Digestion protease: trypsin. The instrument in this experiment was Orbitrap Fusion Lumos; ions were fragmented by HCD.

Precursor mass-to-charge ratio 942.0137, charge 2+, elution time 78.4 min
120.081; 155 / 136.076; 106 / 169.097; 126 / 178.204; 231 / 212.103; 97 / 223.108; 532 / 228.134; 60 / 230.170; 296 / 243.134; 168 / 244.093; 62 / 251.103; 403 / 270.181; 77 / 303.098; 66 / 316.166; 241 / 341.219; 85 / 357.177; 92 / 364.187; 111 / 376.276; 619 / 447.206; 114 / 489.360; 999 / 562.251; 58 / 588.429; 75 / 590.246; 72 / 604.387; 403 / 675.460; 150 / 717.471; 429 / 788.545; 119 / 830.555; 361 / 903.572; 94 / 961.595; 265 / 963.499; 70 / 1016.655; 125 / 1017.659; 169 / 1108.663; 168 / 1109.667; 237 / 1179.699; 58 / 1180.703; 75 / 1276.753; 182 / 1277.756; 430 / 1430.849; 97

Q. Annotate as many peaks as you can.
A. y(1) +K(tmt) (376.28), y(2) +L (489.36), y(3) +D (604.39), y(4) +L (717.47), y(5) +L (830.56), y(6) +M (961.60), y(7) +F (1108.66), y(8) +A (1179.70), y(9) +P (1276.75), b(2) +SY (251.10), b(3) +L (364.19), b(5)-NH3 (590.25), a(2) (223.11), internal PA (169.10), internal NP (212.10), internal LE (243.13), internal EN (244.09), internal PAF (316.17), internal LEN (357.18), internal PAFM (447.21), immonium F (120.08), immonium Y (136.08), tag ion (230.17), y(8) iso1 (1180.70)

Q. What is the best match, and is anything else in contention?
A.
1) SYLENPAFMLLDLK(tmt), probability 99%

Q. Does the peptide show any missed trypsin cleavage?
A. No site was missed.

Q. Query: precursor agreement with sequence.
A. The m/z calculates to 942.0129, so the error is +0.8 ppm.

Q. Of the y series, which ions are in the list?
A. y1, y2, y3, y4, y5, y6, y7, y8 and y9.